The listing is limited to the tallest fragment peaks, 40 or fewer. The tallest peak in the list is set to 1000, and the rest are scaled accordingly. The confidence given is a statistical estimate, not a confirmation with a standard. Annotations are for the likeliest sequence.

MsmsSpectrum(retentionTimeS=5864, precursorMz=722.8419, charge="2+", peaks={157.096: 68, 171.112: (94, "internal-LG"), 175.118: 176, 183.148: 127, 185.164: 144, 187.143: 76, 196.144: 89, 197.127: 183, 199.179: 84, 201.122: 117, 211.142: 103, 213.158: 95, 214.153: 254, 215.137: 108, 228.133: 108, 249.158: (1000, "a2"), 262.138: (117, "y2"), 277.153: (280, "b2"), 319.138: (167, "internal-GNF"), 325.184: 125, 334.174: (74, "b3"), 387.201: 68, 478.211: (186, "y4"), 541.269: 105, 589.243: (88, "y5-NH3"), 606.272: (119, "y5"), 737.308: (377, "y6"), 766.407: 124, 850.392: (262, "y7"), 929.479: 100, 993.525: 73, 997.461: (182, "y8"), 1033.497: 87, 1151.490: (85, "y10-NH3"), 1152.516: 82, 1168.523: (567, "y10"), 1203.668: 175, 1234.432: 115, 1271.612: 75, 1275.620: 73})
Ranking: {"YLGNFIMQSEDK": 0.99}
Elemental formula: C64H97N15O21S; Error: -0.8 ppm; Intensity explained: 55%; Backbone bonds with an ion: 8 of 11; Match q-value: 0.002; Observed mass: 1443.669 Da; Order not fixed by the main ion series: Y1-L2, S9-E10, D11-K12

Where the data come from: The protease used was trypsin. Instrument of acquisition: Q Exactive.